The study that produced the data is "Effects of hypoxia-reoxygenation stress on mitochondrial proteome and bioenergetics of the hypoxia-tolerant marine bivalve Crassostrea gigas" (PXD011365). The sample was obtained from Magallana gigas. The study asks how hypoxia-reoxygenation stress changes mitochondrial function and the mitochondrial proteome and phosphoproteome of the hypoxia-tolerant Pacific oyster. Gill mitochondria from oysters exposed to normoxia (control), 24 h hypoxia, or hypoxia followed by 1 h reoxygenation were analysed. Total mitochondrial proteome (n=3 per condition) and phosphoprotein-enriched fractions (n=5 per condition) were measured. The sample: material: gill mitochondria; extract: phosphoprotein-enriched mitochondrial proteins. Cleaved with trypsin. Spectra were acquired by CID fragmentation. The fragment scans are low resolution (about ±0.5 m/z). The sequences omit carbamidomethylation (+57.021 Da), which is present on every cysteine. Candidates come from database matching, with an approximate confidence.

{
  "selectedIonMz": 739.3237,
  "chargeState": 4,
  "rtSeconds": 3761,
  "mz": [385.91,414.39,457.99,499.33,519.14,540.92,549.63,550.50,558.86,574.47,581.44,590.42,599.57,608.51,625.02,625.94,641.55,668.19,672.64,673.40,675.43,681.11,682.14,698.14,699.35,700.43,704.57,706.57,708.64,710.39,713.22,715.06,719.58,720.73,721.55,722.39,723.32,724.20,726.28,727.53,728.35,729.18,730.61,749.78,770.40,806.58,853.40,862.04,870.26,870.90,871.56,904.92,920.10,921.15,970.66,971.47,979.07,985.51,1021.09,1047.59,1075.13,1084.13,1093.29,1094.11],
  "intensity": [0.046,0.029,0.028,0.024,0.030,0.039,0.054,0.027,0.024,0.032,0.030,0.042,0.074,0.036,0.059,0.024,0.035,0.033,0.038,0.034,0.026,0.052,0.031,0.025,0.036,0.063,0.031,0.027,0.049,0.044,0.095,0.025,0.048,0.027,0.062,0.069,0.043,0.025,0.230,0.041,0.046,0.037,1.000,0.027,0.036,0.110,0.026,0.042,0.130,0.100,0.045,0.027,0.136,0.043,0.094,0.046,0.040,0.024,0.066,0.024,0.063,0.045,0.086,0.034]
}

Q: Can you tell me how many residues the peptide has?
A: Number of residues: 28.

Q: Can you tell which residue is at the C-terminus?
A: R = arginine.

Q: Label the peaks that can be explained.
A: 806.58 [y(15)²⁺]; 870.26 [y(16)²⁺ +Q]; 920.10 [y(17)²⁺ +V]; 970.66 [y(18)²⁺ +T]; 1093.29 [y(21)²⁺ +GST]; 699.35 [b(6)]; 770.40 [b(7) +A]

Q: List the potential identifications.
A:
1) SRPENDAGSTTVQEFSTASHGSGMDETR (confidence 0.99)

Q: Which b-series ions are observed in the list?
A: b6 and b7.